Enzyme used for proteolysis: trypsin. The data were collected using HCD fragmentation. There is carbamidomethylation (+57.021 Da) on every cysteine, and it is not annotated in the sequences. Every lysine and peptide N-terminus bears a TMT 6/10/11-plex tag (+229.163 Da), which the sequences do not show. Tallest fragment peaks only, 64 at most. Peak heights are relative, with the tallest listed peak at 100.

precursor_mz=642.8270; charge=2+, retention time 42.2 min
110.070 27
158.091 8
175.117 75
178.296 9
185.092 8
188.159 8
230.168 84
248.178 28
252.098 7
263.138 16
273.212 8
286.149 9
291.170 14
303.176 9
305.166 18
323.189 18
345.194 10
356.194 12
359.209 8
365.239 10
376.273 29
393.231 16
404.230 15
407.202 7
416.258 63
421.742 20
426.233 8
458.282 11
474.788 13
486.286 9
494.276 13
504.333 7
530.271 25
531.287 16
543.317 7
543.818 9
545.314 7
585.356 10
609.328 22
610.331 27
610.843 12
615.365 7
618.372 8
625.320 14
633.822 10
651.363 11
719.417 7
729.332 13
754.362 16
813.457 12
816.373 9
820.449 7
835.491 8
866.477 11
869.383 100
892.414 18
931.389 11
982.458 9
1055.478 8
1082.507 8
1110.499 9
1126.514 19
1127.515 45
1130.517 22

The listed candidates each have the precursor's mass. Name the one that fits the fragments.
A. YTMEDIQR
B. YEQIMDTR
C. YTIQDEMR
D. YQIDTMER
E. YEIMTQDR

A
Matched fragment ions of the b and y series: 11 for A, 3 for B, 4 for C, 3 for D and 3 for E.

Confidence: 99%
What each peak is: 158.091: y1-NH3, 175.117: y1, 230.168: intact tag, 286.149: y2-NH3, 303.176: y2, 365.239: a1, 393.231: b1, 416.258: y3, 494.276: b2, 531.287: y4, 625.320: b3, 633.822: prec-H2O 2+, 754.362: b4, 869.383: b5, 892.414: y7, 982.458: b6